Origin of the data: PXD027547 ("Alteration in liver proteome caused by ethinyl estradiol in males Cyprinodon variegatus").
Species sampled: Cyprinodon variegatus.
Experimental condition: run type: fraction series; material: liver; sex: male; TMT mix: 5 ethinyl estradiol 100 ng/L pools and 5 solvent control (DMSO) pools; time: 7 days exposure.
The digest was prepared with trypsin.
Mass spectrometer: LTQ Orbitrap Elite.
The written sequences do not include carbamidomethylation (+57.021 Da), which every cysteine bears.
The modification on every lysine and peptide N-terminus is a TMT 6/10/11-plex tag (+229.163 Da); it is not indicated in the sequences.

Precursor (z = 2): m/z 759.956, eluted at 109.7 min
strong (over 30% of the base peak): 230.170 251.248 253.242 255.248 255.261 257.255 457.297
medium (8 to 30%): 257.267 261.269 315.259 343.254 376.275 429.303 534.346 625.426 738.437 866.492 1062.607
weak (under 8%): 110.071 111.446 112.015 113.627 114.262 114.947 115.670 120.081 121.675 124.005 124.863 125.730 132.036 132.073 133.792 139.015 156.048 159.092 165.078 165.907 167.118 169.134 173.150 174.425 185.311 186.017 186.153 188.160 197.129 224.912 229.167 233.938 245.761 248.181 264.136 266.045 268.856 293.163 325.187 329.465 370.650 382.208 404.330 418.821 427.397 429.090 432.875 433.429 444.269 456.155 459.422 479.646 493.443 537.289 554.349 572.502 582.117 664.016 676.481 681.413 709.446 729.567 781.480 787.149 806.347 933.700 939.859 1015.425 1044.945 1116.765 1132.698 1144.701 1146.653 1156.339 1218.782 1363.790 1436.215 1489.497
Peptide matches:
* INPVQGFSAK (prob. 0.99)
Chemical formula: C64[13C]8H117N15[15N]2O18; Monoisotopic mass: 1517.8972 Da; Share of listed intensity explained: 31%; Bonds covered: 8 of 9; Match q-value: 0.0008; From protein: Cytochrome c oxidase subunit 4 (A0A3Q2GGP2); Organism: Cyprinodon variegatus; Precursor neutral mass: 1517.897 Da; Order taken from the database: S8-A9
Ions assigned: {"120.081": "imm F", "230.170": "whole tag", "315.259": "a1", "343.254": "b1", "376.275": "y1", "429.303": "a2", "457.297": "b2", "534.346": "y3", "554.349": "b3", "681.413": "y4", "738.437": "y5", "781.480": "b5", "866.492": "y6", "1062.607": "y8"}